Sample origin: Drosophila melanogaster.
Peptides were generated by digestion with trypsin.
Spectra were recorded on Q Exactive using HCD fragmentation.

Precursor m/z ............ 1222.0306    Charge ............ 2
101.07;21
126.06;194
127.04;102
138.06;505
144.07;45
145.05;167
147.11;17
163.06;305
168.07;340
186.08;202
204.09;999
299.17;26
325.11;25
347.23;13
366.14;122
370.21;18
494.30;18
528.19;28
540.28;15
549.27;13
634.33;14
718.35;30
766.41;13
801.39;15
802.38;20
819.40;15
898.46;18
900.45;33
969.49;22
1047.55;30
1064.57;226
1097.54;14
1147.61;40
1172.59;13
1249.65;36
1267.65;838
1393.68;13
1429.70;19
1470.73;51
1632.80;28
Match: VAQASN[Glycan:HexNAc2Hex6]FTVK, 90%
Elemental formula: C99H163N15O55
Calculated monoisotopic mass: 2442.0419 Da
Precursor error: +1.9 ppm
Matched intensity: 78%
Bond coverage: 6 of 9
Protein: LD29322p (Dmel\CG8507, Q9VH64)
Protein positions: 294-303
Species: Drosophila melanogaster
Marked peaks: 101.07 -> imm. Q | 138.06 -> ox HexNAc fragment | 144.07 -> ox HexNAc fragment | 147.11 -> y1 | 168.07 -> ox HexNAc-2H2O | 186.08 -> ox HexNAc-H2O | 204.09 -> ox HexNAc | 299.17 -> b3 | 347.23 -> y3 | 366.14 -> ox HexHexNAc | 370.21 -> b4 | 494.30 -> y4 | 528.19 -> ox Hex2HexNAc | 634.33 -> Y1(2+) | 718.35 -> b7 | 766.41 -> y7 | 801.39 -> b8-H2O | 819.40 -> b8 | 900.45 -> b9-H2O | 1064.57 -> Y0 | 1267.65 -> Y1 | 1470.73 -> Y2 | 1632.80 -> Y3